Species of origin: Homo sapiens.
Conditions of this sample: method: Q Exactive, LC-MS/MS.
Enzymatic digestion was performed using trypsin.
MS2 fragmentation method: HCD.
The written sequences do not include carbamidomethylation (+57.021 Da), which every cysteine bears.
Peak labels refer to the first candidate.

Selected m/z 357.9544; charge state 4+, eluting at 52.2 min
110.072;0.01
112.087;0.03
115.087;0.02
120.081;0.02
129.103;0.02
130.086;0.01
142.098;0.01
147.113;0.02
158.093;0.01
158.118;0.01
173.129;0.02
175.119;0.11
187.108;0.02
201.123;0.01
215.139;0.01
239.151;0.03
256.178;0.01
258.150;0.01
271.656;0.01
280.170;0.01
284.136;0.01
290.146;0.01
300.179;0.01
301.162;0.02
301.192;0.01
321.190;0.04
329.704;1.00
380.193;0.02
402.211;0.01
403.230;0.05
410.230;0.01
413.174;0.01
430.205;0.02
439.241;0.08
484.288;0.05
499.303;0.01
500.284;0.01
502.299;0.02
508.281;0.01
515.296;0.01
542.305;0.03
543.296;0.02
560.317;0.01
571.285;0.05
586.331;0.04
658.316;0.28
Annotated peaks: R-NH3 immonium at 112.087, y(1)-NH3 at 158.093, a(2) at 173.129, y(1) at 175.119, b(2) at 201.123, int. VR at 256.178, y(4)-NH3 2+ at 271.656, y(4) 2+ at 280.170, y(2) at 290.146, int. SGR at 301.162, y(5)-NH3 2+ at 321.190, y(5) 2+ at 329.704, y(3) at 403.230, y(10) 3+ at 410.230, int. SGRE at 430.205, y(11) 3+ at 439.241, int. IDVR at 484.288, y(8) 2+ at 508.281, y(4)-NH3 at 542.305, y(9) 2+ at 586.331
Peptide: LSGREIDVRIDR
Match probability: 0.80
Alternatives: ISGREIDVRLDR (confidence 0.20)
Observed mass: 1427.788 Da